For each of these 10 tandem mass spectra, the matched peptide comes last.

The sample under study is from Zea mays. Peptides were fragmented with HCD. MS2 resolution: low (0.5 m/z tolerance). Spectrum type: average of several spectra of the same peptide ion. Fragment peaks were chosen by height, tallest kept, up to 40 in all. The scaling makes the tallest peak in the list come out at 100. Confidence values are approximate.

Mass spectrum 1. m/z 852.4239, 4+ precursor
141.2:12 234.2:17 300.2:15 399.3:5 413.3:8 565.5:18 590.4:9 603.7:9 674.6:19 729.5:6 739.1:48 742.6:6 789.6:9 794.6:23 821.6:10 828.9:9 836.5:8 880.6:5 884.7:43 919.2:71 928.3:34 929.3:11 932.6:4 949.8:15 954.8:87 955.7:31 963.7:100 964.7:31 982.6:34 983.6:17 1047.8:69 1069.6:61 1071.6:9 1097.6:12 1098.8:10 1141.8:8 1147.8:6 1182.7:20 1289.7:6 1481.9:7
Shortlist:
1) ARDPPTPSFQHIEYQSAPAMLSSTTQFLASK (prob. 0.90)
Peak labels: y2 234.2; y5 565.5; b15³⁺ 590.4; b12²⁺ 674.6; b13²⁺ 739.1; b20³⁺ 742.6; y7 794.6; y17²⁺ or b15²⁺ 884.7; b16-H2O²⁺ 919.2; b16²⁺ 928.3; b17-H2O²⁺ 954.8; b17²⁺ 963.7; y9 982.6; y9 iso1 983.6; b19²⁺ 1047.8; y10 1069.6; b10 1097.6; b10 iso1 1098.8; y11 1182.7; y14 1481.9

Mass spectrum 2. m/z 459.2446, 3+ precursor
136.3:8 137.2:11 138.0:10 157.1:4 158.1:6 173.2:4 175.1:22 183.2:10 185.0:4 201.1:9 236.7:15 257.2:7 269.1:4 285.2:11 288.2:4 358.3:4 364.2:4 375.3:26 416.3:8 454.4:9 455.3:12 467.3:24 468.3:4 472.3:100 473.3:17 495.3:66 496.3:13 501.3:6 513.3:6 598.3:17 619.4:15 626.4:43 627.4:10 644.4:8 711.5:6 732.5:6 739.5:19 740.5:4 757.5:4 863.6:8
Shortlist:
1) EVFHMIFPSLR (prob. 0.99)
Peak labels: y1-H2O 157.1; y1-NH3 158.1; y1 175.1; a2 201.1; y4²⁺ 236.7; b4²⁺ 257.2; y2 288.2; y3 375.3; y10³⁺ 416.3; y4-H2O 454.4; y4-NH3 455.3; y4 472.3; y4 iso1 473.3; b4-H2O 495.3; b4-H2O iso1 496.3; b4 513.3; y5 619.4; b5-H2O 626.4; b5-H2O iso1 627.4; b5 644.4; y6 732.5; b6-H2O 739.5; b6-H2O iso1 740.5; b6 757.5; y7 863.6

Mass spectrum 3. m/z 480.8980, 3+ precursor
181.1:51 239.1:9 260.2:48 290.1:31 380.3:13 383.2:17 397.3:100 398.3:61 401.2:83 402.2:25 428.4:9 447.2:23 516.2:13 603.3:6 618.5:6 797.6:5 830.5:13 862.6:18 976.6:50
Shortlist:
1) EN[Deamidated]GYDFGFLHIK (prob. 0.90)
Peak labels: y6³⁺ 239.1; y2 260.2; y3-NH3 380.3; y3 397.3; b4-H2O 447.2; y8 976.6

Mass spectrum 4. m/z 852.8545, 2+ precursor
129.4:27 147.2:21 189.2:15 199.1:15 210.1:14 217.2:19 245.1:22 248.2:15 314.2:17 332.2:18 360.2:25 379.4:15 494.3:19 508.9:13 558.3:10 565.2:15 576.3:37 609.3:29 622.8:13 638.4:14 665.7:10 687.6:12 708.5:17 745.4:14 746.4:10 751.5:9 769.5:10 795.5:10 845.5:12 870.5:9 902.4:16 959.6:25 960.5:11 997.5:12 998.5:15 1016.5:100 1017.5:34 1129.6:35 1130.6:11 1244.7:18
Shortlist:
1) DTDEDLGGGHVDDMTK (prob. 0.99)
Peak labels: y1 147.2; a2 189.2; b2-H2O 199.1; b2 217.2; y2 248.2; b3-H2O 314.2; b3 332.2; y3 379.4; y4 494.3; y10²⁺ 508.9; b5-H2O 558.3; b5 576.3; y5 609.3; y12²⁺ 622.8; y13²⁺ 687.6; y6 708.5; b7 746.4; y15²⁺ 795.5; y7 845.5; y8 902.4; y9 959.6; y9 iso1 960.5; b10 997.5; y10-H2O 998.5; y10 1016.5; y10 iso1 1017.5; y11 1129.6; y11 iso1 1130.6; y12 1244.7

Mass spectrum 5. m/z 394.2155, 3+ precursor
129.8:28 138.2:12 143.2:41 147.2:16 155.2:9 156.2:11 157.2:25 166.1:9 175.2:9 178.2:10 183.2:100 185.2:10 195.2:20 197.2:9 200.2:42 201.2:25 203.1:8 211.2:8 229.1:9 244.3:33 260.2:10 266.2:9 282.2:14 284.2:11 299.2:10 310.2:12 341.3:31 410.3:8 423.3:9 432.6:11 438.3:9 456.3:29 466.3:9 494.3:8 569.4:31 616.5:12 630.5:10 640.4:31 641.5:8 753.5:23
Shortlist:
1) EVAQLALDGHK (prob. 0.99)
Peak labels: y1 147.2; b2-H2O 211.2; b2 229.1; y2-H2O 266.2; b3-H2O 282.2; y2 284.2; y3 341.3; b4-H2O 410.3; y4-H2O 438.3; y4 456.3; y5 569.4; y6 640.4; y6 iso1 641.5; y7 753.5

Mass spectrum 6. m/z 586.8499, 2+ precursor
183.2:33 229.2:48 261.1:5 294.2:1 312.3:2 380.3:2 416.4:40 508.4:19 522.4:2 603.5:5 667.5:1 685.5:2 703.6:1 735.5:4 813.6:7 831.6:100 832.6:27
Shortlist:
1) EVIPLLTPYK (prob. 0.90)
Peak labels: b2 229.2; y7²⁺ 416.4; y4 508.4; y5-H2O 603.5; y7-H2O 813.6; y7 831.6; y7 iso1 832.6

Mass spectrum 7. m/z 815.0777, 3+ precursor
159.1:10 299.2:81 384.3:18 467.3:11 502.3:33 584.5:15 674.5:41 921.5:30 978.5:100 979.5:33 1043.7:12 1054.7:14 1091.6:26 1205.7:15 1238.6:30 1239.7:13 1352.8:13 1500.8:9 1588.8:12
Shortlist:
1) ALNIPLPHSYVFLGSC[Carbamidomethyl]GDQQAR (prob. 0.90)
Peak labels: b3 299.2; a4 384.3; y4 502.3; y6 674.5; y8 921.5; y9 978.5; y9 iso1 979.5; y10 1091.6; b11 1205.7; y11 1238.6; y11 iso1 1239.7; b12 1352.8; y13 1500.8

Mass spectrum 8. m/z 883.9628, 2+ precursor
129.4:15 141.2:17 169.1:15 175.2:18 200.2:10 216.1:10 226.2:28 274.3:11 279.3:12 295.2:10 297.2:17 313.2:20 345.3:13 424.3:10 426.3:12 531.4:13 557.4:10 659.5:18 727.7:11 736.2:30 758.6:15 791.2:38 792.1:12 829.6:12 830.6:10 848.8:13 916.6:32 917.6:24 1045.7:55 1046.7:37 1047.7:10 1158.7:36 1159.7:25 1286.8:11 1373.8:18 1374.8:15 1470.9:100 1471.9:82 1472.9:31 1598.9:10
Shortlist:
1) APQPSQIESAVQWAVR (prob. 0.99)
Peak labels: a2 141.2; b2 169.1; y1 175.2; y2 274.3; b3-H2O 279.3; b3 297.2; y3 345.3; y4 531.4; y5 659.5; y13²⁺ 736.2; y6 758.6; y14-H2O²⁺ 791.2; y7 829.6; y15²⁺ 848.8; y8 916.6; y9 1045.7; y9 iso1 1046.7; y10 1158.7; y10 iso1 1159.7; y11 1286.8; y12 1373.8; y12 iso1 1374.8; y13 1470.9; y13 iso1 1471.9; y14 1598.9

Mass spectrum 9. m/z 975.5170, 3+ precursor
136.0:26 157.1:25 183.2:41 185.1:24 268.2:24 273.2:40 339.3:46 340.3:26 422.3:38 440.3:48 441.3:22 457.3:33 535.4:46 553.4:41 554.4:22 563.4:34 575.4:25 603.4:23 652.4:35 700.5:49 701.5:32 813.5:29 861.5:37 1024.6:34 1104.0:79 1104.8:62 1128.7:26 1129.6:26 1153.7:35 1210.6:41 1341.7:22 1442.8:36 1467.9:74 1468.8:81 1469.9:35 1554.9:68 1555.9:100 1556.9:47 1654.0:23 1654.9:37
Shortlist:
1) ALSNAYVPIGATLVSPEISEVIHSQSNK (prob. 0.90)
Peak labels: imm(Y) 136.0; a2 157.1; b2 185.1; b5-NH3 440.3; b5 457.3; y5 563.4; b6-NH3 603.4; y6 700.5; y7 813.5; y9-NH3 1024.6; y21²⁺ or b22-H2O²⁺ 1104.0; y10 1128.7; y13 1467.9; y13 iso1 1468.8; y14 1554.9; y15 1654.0

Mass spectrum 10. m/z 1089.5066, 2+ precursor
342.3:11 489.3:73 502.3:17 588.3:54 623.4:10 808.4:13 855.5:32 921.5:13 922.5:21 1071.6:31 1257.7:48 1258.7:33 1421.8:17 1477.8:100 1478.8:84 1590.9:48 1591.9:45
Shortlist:
1) AC[Carbamidomethyl]QEVIGYADTDVAEFVYK (prob. 0.90)
Peak labels: b3-H2O 342.3; b4 489.3; b5 588.3; y7 855.5; b8 921.5; y9 1071.6; y11 1257.7; y11 iso1 1258.7; y13 1477.8; y13 iso1 1478.8; y14 1590.9; y14 iso1 1591.9